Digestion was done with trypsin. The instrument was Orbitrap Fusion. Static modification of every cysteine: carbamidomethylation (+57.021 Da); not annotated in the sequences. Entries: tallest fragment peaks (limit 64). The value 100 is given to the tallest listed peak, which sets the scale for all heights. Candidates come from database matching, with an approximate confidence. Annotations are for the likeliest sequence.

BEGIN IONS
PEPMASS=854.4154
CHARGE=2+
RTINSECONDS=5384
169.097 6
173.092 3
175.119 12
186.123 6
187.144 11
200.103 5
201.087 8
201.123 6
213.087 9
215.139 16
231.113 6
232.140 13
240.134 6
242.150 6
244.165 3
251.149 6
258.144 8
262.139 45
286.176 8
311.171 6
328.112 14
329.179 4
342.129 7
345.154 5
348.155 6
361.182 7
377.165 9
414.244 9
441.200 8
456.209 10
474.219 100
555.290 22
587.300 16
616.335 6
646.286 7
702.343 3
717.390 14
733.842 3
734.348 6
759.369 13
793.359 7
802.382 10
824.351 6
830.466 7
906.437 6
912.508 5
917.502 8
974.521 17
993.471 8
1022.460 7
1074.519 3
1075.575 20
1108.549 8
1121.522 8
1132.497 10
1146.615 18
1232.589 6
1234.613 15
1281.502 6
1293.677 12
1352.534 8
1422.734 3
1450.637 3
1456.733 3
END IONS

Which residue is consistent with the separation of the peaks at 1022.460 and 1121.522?
Observed 99.062, residue mass 99.068, matched to valine (V).

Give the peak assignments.
y2 262.139, y3 377.165, y4 474.219, y5 587.300, y11 1232.589, y13^2 733.842, b3 242.150, b4 329.179, b10 1022.460, b11 1121.522, b12 1234.613, y4-H2O 456.209, b4-H2O 311.171, b8-NH3 759.369, internal GIS-H2O 240.134, internal GIS 258.144, internal PDD 328.112, internal IPDD 441.200

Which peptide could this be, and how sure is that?
1. AGISFGKDDMVIPDDK - 0.99
Likely interfering peptide: TLAEFATGSITTTPAAR, charge 2, m/z 854.44; its peaks: y1 175.119, b2 215.139, b3 286.176, y4 414.244, y6 616.335, y7 717.390, y8 830.466, y9 917.502, y10 974.521, y11 1075.575, y12 1146.615, y13 1293.677